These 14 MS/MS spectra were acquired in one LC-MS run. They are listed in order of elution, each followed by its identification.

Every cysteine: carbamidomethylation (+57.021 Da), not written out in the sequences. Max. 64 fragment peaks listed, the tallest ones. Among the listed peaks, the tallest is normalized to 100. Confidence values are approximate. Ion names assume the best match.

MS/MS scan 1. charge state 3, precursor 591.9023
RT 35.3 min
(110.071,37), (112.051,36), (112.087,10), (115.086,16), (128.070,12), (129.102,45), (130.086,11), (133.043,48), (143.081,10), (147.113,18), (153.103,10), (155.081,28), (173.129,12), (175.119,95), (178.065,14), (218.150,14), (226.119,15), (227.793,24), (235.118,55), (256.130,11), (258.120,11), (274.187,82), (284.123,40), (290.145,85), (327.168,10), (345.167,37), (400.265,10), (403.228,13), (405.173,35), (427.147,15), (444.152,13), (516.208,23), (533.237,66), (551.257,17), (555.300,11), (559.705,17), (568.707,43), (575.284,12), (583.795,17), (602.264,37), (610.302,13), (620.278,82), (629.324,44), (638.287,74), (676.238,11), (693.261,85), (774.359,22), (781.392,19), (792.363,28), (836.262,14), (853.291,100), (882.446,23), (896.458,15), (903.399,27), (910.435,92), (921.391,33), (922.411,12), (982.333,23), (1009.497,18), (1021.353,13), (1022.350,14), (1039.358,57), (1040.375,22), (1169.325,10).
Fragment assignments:
853.291  y6
175.119  y1
290.145  y2
693.261  y5
620.278  b6-H2O
638.287  b6
1039.358  y8
235.118  b2
133.043  immonium C(cam)
568.707  y9++
284.123  internal PGE
110.071  immonium H
345.167  b3-H2O
405.173  y3
155.081  internal PG
792.363  b8
903.399  b9-H2O
516.208  y4-NH3
982.333  y7
774.359  b8-H2O
559.705  y9-H2O++
551.257  b5
226.119  internal PQ
427.147  y6++
1022.350  y8-H2O isotope
836.262  y6-NH3
444.152  internal PGEC
1021.353  y8-H2O
676.238  y5-NH3
327.168  internal PQT
112.087  immonium R-NH3
Match: HPQTSSPGECCQDDR, firm
Mods: only the fixed ones
Monoisotopic mass: 1772.6842 Da
Share of listed intensity explained: 60%
Stretches of unproven order: H1-P2, Q3-S5, C11-Q12
Probably co-isolated: AAQQRPEEVR/2 at m/z 592.31, with b2 143.081, y2 274.187, y3 403.228, b5 555.300, y5 629.324, b7 781.392, b8 910.435

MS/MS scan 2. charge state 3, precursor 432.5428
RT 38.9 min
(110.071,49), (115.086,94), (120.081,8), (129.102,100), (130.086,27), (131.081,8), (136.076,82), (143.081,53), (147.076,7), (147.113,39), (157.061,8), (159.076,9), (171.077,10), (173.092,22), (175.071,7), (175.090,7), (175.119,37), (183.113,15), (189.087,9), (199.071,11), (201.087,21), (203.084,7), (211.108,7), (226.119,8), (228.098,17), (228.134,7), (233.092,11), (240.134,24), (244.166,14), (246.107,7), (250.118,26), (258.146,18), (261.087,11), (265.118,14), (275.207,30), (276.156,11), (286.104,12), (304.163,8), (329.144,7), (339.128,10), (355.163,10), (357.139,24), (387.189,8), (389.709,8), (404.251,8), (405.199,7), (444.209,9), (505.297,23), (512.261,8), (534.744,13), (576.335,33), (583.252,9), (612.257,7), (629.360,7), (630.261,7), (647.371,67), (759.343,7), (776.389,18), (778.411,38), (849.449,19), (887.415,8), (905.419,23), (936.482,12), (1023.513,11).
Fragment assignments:
129.102  y1-H2O
136.076  immonium Y
147.113  y1
130.086  y1-NH3
905.419  y7
776.389  y6
258.146  y2-H2O
534.744  y8++
276.156  y2
583.252  y9-NH3++
444.209  y7-H2O++
887.415  y7-H2O
387.189  y3-H2O
405.199  y3
759.343  y6-NH3
211.108  b2-NH3
228.134  b2
Match: LNYEENKEEK, firm
Mods: none
Monoisotopic mass: 1294.6041 Da
Share of listed intensity explained: 31%
Stretches of unproven order: L1-N2, E5-K7
Probably co-isolated: AAESSAMAATEKK/3 at m/z 432.21, with b2 143.081, y2 275.207, y3 404.251, y4 505.297, y5 576.335, y6 647.371, y7 778.411, y8 849.449, y9 936.482, y10 1023.513

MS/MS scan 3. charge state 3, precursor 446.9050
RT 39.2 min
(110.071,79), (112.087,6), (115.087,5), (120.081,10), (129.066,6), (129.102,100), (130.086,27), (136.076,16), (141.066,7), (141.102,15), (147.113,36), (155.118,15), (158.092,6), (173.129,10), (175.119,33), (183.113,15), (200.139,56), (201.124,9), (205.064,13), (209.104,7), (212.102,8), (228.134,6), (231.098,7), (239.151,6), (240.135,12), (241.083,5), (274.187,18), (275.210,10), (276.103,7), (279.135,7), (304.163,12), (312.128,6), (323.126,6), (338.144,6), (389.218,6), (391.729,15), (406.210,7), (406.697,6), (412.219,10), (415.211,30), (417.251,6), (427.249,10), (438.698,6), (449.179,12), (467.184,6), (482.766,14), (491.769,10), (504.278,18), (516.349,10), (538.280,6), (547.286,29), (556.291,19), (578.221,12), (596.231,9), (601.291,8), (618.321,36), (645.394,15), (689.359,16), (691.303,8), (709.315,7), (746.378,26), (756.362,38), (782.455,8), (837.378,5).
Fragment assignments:
129.102  y1-H2O
110.071  immonium H
200.139  a2
147.113  y1
547.286  y9-H2O++
130.086  y1-NH3
556.291  y9++
645.394  y5
391.729  y6++
482.766  y8-H2O++
275.210  y2
427.249  y7++
516.349  y4
491.769  y8++
782.455  y6
338.144  internal EAH
228.134  b2
Match: NIEEAHEIQKK, firm
Mods: none
Monoisotopic mass: 1337.6939 Da
Share of listed intensity explained: 45%
Stretches of unproven order: N1-I2, I8-Q9
Probably co-isolated: M(ox)GANSLER/2 at m/z 447.21, with y1 175.119, b2 205.064, b3 276.103, y2 304.163, y4 504.278, y5 618.321, y6 689.359, y7 746.378

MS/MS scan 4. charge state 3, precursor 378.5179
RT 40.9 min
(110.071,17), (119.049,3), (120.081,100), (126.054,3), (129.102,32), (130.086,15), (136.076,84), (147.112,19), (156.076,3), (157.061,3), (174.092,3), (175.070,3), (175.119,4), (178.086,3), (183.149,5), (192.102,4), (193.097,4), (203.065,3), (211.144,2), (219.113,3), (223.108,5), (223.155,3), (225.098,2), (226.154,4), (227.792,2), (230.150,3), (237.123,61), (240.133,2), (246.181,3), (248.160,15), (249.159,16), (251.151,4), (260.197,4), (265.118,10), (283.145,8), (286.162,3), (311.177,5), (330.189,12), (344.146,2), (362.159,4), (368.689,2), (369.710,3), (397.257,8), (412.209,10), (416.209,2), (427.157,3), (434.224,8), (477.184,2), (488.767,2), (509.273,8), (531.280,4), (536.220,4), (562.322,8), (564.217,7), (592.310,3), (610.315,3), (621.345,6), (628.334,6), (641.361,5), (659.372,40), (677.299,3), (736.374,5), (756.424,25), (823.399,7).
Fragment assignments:
120.081  immonium F
136.076  immonium Y
129.102  y1-H2O
147.112  y1
110.071  immonium H
130.086  y1-NH3
412.209  y7++
397.257  y3
283.145  a2
823.399  y7
621.345  y5
311.177  y5++
736.374  y6
251.151  internal HL
362.159  internal SHH
260.197  y2
203.065  internal SD
427.157  internal SDSH
223.155  internal HL-CO
175.070  internal SD-CO
344.146  internal SHH-H2O
477.184  internal DSHH
225.098  internal SH
368.689  y6++
Match: FYSDSHHLK, firm
Mods: none
Monoisotopic mass: 1132.5302 Da
Share of listed intensity explained: 53%
Stretches of unproven order: F1-Y2, S5-H6
Probably co-isolated: TYIPPKGETK/3 at m/z 378.54, with y2 248.160, b2 265.118, y4 434.224, y5 562.322, y6 659.372, y7 756.424

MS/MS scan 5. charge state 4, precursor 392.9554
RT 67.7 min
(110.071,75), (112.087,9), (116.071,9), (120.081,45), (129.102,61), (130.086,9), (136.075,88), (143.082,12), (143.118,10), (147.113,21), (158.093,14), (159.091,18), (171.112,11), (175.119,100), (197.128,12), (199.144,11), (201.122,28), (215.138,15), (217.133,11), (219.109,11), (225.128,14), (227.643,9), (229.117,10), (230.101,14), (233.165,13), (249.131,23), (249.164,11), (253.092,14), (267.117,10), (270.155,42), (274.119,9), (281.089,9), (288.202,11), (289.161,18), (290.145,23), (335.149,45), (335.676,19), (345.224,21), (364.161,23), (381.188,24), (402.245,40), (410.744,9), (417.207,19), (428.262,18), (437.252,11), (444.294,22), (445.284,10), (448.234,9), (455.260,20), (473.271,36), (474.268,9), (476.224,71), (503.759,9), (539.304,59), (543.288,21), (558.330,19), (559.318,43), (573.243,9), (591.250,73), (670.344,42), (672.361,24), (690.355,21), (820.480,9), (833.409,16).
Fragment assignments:
175.119  y1
136.075  immonium Y
110.071  immonium H
539.304  y4
270.155  y4++
670.344  y5
402.245  y3
381.188  b3
249.131  b2-NH3
364.161  b3-NH3
335.676  y5++
417.207  y6++
289.161  y2
833.409  y6
158.093  y1-NH3
112.087  immonium R-NH3
Match: KHDIELYMHLNR, firm
Mods: none
Monoisotopic mass: 1567.7929 Da
Share of listed intensity explained: 39%
Stretches of unproven order: K1-D3, I4-L6

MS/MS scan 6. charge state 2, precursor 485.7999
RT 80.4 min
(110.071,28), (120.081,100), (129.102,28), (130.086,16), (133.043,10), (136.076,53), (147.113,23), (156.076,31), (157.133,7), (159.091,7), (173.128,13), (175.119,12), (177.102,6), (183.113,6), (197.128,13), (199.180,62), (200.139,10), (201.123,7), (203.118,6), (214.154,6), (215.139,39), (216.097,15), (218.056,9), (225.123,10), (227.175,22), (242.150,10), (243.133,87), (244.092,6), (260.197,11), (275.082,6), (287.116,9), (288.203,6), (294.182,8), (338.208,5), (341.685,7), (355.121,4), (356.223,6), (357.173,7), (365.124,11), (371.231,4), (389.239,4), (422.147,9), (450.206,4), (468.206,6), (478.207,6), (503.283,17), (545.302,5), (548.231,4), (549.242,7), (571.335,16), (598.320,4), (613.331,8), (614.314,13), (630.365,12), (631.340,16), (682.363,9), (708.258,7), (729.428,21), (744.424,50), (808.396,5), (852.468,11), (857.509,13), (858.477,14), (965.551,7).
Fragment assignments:
199.180  a2
744.424  y6
129.102  y1-H2O
147.113  y1
227.175  b2
503.283  y4
631.340  y5
130.086  y1-NH3
614.314  y5-NH3
857.509  y7
260.197  y2
613.331  y5-H2O
357.173  internal NEL
389.239  y3
371.231  y3-H2O
Match: LLLQNELK, firm
Mods: none
Monoisotopic mass: 969.5859 Da
Share of listed intensity explained: 30%
Stretches of unproven order: none
Probably co-isolated: YSQLLGLHEQLR/3 at m/z 486.27, with y1 175.119, y2 288.203, y4 545.302, y5 682.363, y7 852.468, y8 965.551

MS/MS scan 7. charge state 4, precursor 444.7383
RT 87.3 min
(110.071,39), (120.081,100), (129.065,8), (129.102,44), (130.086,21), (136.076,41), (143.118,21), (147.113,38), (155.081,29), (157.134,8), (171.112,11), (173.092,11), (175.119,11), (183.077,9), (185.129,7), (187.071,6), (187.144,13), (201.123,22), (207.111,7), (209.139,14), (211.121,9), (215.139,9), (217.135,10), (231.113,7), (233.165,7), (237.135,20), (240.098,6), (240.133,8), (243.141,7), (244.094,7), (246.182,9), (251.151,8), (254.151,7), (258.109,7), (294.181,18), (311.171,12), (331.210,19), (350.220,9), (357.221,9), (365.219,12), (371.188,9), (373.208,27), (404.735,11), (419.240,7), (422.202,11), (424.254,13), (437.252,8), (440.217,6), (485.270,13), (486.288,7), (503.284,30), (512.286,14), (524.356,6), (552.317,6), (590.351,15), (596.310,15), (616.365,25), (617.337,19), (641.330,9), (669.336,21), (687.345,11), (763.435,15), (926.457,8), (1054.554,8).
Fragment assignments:
120.081  immonium F
129.102  y1-H2O
110.071  immonium H
147.113  y1
130.086  y1-NH3
294.181  y2
596.310  y10++
512.286  y4
365.219  y3
173.092  a2
641.330  y5
183.077  b2-H2O
371.188  b4
926.457  y8
1054.554  y9
Match: EAVATLHKDGIEFAFK, firm
Mods: none
Monoisotopic mass: 1774.9254 Da
Share of listed intensity explained: 36%
Stretches of unproven order: E1-A4, T5-L6, D9-I11

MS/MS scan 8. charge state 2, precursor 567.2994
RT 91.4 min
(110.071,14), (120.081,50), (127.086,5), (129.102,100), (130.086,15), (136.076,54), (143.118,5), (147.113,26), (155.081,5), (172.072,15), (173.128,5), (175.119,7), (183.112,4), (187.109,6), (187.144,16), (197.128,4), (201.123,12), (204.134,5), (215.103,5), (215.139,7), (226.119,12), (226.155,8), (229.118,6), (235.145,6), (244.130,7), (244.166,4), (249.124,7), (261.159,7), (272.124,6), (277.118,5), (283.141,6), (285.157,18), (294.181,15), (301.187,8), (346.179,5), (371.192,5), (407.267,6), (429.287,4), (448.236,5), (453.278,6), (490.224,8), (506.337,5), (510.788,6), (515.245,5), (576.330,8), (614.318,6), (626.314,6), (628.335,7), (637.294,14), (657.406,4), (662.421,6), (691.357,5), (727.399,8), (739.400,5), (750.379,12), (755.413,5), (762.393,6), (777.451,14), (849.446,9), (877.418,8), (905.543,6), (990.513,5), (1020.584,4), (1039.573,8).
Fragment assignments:
129.102  y1-H2O
120.081  immonium F
147.113  y1
285.157  b3
130.086  y1-NH3
172.072  b2
637.294  y6
750.379  y7
849.446  y8
490.224  y5
187.109  y2-NH3
204.134  y2
Match: NGLVLFGNDGK, firm
Mods: none
Monoisotopic mass: 1132.5877 Da
Share of listed intensity explained: 41%
Stretches of unproven order: N1-G2, G7-D9
Probably co-isolated: YVDKDDVYFELDADKICR/4 at m/z 566.77, with y1 175.119, y3 448.236, y4 576.330, y5 691.357, y6 762.393, y7 877.418

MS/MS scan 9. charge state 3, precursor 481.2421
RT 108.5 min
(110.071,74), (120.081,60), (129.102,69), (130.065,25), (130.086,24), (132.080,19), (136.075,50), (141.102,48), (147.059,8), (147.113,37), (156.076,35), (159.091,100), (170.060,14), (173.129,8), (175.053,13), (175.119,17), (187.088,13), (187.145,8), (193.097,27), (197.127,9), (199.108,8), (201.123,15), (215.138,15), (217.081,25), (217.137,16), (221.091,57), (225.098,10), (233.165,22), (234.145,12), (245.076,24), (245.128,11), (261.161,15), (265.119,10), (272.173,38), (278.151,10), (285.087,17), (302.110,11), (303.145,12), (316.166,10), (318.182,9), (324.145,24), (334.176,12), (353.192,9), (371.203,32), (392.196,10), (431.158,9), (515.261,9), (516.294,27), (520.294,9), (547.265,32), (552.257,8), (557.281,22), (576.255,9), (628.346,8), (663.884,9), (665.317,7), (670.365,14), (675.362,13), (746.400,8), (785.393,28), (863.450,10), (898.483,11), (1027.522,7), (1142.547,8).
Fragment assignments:
159.091  immonium W
110.071  immonium H
129.102  y1-H2O
272.173  a2
147.113  y1
371.203  y3
785.393  y6
130.086  y1-NH3
557.281  y4
670.365  y5
234.145  y2
898.483  y7
353.192  y3-H2O
431.158  internal WDE
1142.547  y9
552.257  internal DLWH
1027.522  y8
Match: IWDELDLWHSK, firm
Mods: none
Monoisotopic mass: 1440.7038 Da
Share of listed intensity explained: 37%
Stretches of unproven order: I1-W2

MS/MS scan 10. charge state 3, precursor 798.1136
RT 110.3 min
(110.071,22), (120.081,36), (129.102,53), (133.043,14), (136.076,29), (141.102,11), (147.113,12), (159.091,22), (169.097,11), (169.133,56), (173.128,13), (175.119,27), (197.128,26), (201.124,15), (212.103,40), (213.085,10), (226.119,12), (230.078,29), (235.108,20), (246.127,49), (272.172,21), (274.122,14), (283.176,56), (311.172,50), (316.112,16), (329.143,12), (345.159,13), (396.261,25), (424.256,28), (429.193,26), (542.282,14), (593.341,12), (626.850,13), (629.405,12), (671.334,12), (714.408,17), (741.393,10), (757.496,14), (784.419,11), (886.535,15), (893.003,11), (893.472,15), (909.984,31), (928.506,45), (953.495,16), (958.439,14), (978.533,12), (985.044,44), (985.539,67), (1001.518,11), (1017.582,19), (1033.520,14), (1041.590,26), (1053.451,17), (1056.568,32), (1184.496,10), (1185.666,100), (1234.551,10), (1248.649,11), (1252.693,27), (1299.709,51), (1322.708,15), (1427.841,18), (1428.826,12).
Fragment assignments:
1185.666  y10
985.539  y17++ isotope
283.176  a4
1299.709  y11
311.172  b4
928.506  y16++
985.044  y17++
212.103  b3
424.256  b5
175.119  y1
1041.590  y18++
396.261  a5
1017.582  y8
714.408  y12++
316.112  internal ADE
886.535  y7
757.496  y6
629.405  y5
593.341  y10++
Match: GGPVILADEIKNPAMEKLELVR, firm
Mods: none
Monoisotopic mass: 2391.3196 Da
Share of listed intensity explained: 44%
Stretches of unproven order: G1-P3, A7-I10, P13-A14, L18-V21

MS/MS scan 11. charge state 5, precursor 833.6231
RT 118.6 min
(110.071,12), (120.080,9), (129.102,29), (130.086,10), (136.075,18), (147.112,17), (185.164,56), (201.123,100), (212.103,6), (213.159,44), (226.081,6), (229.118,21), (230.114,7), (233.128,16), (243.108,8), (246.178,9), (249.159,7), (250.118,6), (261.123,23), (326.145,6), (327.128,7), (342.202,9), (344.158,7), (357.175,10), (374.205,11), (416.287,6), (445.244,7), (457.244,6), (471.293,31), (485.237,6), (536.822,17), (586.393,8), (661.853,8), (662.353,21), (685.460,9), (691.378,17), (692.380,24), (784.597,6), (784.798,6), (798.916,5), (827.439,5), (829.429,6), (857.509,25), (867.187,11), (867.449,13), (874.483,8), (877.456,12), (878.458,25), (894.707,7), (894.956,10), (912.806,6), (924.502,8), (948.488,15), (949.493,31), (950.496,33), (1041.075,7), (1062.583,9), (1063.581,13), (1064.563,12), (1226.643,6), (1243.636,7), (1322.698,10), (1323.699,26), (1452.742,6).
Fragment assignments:
201.123  a2
129.102  y1-H2O
857.509  y9
229.118  b2
147.112  y1
536.822  y11++
110.071  immonium H
1064.563  y30+++
357.175  b3
130.086  y1-NH3
685.460  y7
120.080  immonium F
246.178  y2
874.483  y17++
586.393  y6
344.158  internal QNT
1041.075  y20++
1243.636  y24++
457.244  internal IQNT
326.145  internal QNT-H2O
829.429  y24+++
912.806  y26+++
416.287  y4
Match: DIQNTQCLLNVEHLSASCPHVTLQFADSKGDVGLGLVK, good
Mods: only the fixed ones
Monoisotopic mass: 4163.0780 Da
Share of listed intensity explained: 37%
Stretches of unproven order: D1-I2, N4-L8, L9-E12, H13-L14, S15-C18, P19-V21, T22-D27, S28-K29, G30-D31, G33-L34, G35-L36

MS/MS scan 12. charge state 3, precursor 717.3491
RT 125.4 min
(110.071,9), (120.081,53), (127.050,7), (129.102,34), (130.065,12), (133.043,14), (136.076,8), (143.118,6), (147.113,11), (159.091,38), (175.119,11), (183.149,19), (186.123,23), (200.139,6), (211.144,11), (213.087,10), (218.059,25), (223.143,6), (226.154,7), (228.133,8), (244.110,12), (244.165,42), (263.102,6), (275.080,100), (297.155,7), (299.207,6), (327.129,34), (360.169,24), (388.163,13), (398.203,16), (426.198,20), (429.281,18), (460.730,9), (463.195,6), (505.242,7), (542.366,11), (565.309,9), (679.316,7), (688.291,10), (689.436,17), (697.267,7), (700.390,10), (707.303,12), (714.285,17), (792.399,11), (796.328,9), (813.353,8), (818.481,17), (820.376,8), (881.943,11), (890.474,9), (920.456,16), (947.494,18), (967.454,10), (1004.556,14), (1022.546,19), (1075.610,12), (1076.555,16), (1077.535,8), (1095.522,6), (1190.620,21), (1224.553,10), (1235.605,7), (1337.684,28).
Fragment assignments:
275.080  b3
120.081  immonium F
244.165  y2
159.091  immonium W
327.129  internal PDN
129.102  y1-H2O
1337.684  y11
218.059  b2
360.169  a4
186.123  internal GK
1190.620  y10
426.198  internal PDNV
183.149  internal LP-CO
429.281  y4
689.436  y6
818.481  y7
714.285  b7
133.043  a1
1004.556  y8
388.163  b4
881.943  y15++
211.144  internal LP
147.113  y1
542.366  y5
688.291  internal PDNVFD
213.087  internal PD
796.328  b8-NH3
813.353  b8
228.133  internal GGL
226.154  y2-H2O
299.207  internal LGK
263.102  internal FD
463.195  internal WEF
Match: CGGLPDNVFDAWEFLGKPK, firm
Mods: only the fixed ones
Monoisotopic mass: 2149.0303 Da
Share of listed intensity explained: 69%
Stretches of unproven order: C1-G2, P5-N7, D10-A11, G16-K17

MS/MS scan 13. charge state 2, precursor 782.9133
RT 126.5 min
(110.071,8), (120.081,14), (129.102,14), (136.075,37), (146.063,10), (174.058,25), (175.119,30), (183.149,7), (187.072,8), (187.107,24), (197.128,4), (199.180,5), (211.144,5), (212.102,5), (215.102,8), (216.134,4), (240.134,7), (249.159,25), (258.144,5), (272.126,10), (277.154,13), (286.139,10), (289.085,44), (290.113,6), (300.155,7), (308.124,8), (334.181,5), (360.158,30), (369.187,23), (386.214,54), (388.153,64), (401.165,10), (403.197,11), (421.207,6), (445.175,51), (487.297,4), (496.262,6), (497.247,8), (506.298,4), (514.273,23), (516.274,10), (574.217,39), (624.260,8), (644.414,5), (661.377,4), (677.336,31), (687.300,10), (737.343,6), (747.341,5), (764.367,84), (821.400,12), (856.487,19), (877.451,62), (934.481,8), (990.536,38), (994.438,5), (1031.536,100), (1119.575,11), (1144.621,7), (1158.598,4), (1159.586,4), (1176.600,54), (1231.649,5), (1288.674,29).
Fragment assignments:
1031.536  y8
136.075  immonium Y
175.119  y1
1288.674  y11
249.159  a2
277.154  b2
821.400  y6
403.197  b4-H2O
516.274  y8++
308.124  internal YGS
934.481  y7
1144.621  y9
240.134  internal GSL-H2O
290.113  internal YGS-H2O
421.207  b4
258.144  internal GSL
1231.649  y10
Match: LYGSLPLCMLLER, firm
Mods: only the fixed ones
Monoisotopic mass: 1563.8153 Da
Share of listed intensity explained: 26%
Stretches of unproven order: L1-Y2, C8-E12

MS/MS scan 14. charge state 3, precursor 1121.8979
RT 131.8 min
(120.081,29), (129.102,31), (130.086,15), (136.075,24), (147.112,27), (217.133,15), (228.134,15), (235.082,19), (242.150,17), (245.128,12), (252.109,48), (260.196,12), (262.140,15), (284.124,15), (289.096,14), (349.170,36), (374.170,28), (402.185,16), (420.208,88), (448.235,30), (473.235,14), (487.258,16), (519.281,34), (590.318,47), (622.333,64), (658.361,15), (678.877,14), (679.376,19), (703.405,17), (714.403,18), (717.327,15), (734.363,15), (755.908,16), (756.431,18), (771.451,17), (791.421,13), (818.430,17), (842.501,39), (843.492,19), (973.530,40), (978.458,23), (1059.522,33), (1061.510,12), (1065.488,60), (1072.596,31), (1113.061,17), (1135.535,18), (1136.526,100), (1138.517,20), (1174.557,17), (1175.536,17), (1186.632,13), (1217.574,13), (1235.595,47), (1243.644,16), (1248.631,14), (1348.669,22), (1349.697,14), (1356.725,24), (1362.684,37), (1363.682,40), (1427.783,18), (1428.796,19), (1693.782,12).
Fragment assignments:
1136.526  y11
420.208  y4
622.333  b12++
1065.488  y10
252.109  b2
1235.595  y12
590.318  y6
973.530  b9
842.501  b8
349.170  y3
519.281  y5
129.102  y1-H2O
1072.596  b10
448.235  b4
147.112  y1
1356.725  b13
978.458  y9
1348.669  y13
1428.796  b14 isotope
235.082  b2-NH3
679.376  b13++ isotope
1427.783  b14
714.403  b14++
818.430  y8
703.405  y7
771.451  b7
242.150  internal QL
1243.644  b12
755.908  b15-H2O++
658.361  b6
262.140  y2
130.086  y1-NH3
678.877  b13++
289.096  internal CQ
1217.574  y12-H2O
791.421  b16-H2O++
1186.632  b11
1693.782  y16
Match: NHPVPILAMVNGLATAAGCQLVASCDIAVASDK, firm
Mods: only the fixed ones
Monoisotopic mass: 3362.6785 Da
Share of listed intensity explained: 69%
Stretches of unproven order: N1-H2, P3-V4, P5-I6, T15-A17, G18-Q20

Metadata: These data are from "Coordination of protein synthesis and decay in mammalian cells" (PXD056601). Sample: Mus musculus. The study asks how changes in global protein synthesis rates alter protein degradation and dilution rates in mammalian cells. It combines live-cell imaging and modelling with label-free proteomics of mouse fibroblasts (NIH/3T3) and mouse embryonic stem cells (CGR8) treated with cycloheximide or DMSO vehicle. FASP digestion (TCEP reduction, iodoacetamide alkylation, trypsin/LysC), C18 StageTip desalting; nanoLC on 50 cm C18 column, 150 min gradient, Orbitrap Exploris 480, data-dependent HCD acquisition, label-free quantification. The sample was digested using trypsin. Mass spectrometer: Orbitrap Exploris 480. Fragmentation method: HCD.